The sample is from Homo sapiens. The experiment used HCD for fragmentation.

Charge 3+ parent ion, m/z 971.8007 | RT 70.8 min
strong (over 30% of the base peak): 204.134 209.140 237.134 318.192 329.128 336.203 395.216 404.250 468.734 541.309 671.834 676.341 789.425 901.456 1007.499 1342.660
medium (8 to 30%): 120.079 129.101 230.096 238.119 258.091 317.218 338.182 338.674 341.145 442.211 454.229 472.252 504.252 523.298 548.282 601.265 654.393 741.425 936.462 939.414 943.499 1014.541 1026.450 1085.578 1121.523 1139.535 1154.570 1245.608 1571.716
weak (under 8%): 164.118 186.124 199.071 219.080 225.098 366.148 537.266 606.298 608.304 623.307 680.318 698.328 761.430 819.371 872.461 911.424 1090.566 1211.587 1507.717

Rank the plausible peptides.
HVVPDQLM(ox)AFGGSSEPC(cam)ALC(cam)SLHSIGK (0.99)

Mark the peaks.
204.13 is y2; 317.22 is y3; 404.25 is y4; 541.31 is y5; 654.39 is y6; 741.43 is y7; 901.46 is y8; 1014.54 is y9; 1085.58 is y10; 1245.61 is y11; 623.31 is y11^2; 1342.66 is y12; 671.83 is y12^2; 237.13 is b2; 336.20 is b3; 548.28 is b5; 676.34 is b6; 338.67 is b6^2; 789.43 is b7; 395.22 is b7^2; 936.46 is b8; 468.73 is b8^2; 1007.50 is b9; 504.25 is b9^2; 1154.57 is b10; 1211.59 is b11; 606.30 is b11^2; 1571.72 is b15; 129.10 is y1-H2O; 186.12 is y2-H2O; 523.30 is y5-H2O; 318.19 is b3-H2O; 872.46 is b8-CH4SO; 943.50 is b9-CH4SO; 1090.57 is b10-CH4SO; 1507.72 is b15-CH4SO; 209.14 is a2; 761.43 is a7; 219.08 is internal-M(ox)A; 225.10 is internal-HS; 230.10 is internal-PC(cam)-CO; 258.09 is internal-PC(cam); 329.13 is internal-PC(cam)A; 338.18 is internal-SLH; 341.15 is internal-PDQ; 366.15 is internal-M(ox)AF; 442.21 is internal-PC(cam)AL; 454.23 is internal-PDQL; 601.27 is internal-PDQLM(ox); 120.08 is imm F

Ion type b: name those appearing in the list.
b2, b3, b5, b6, b7, b8, b9, b10, b11 and b15.

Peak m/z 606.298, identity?
At m/z 606.298 the ion is b11^2, which denotes the first 11 residues (HVVPDQLMAFG), charge 2+.

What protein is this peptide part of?
Macrophage migration inhibitory factor (MIF, P14174), residues 41 to 67.